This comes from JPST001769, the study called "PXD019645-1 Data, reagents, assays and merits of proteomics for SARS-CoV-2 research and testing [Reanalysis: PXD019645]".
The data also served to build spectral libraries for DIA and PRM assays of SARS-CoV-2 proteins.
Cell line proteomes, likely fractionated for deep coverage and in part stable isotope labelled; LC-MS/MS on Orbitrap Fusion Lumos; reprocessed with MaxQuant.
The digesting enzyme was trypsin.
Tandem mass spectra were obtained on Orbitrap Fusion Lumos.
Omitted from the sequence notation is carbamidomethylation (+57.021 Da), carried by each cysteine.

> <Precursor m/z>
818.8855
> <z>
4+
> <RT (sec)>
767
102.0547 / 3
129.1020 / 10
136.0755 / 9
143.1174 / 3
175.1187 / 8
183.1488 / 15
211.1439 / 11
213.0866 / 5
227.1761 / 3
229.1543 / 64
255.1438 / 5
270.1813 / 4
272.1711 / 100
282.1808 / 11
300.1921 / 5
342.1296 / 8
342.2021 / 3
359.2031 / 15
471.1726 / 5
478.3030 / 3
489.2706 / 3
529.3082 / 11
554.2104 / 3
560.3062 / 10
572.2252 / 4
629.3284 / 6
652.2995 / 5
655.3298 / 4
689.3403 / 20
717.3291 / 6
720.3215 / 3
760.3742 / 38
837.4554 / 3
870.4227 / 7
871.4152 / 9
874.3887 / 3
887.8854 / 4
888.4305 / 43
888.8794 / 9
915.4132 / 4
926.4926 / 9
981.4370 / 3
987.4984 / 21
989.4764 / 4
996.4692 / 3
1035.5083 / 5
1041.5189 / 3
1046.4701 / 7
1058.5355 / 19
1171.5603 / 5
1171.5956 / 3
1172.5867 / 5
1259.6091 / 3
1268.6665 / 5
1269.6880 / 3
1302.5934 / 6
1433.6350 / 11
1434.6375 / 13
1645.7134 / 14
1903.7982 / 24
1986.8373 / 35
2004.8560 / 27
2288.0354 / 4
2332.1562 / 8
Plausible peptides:
1) DGSKPLLCHYMMPDEETPLAVQACGLSPR [0.99]
PTMs: only the fixed ones
Chemical formula: C139H222N38O45S4
Calculated mass: 3271.5134 Da
Error: -0.2 ppm
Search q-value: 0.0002
Observed mass: 3271.513 Da
Fragment annotation:
175.1187: y1
272.1711: y2
359.2031: y3
529.3082: y5
689.3403: y6
760.3742: y7
888.4305: y8
987.4984: y9
1058.5355: y10
1268.6665: y12
1171.5603: b10
1302.5934: b11
1433.6350: b12
717.3291: b12 2+
1645.7134: b14
887.8854: b15 2+
1903.7982: b16
2004.8560: b17
915.4132: b24 3+
255.1438: y2-NH3
870.4227: y8-H2O
871.4152: y8-NH3
1041.5189: y10-NH3
1434.6375: y25-NH3 2+
1986.8373: b17-H2O
183.1488: int(PL-CO)
211.1439: int(PL)
213.0866: int(PD)
227.1761: int(LL)
282.1808: int(PLA)
342.1296: int(PDE)
471.1726: int(PDEE)
102.0547: imm. E
136.0755: imm. Y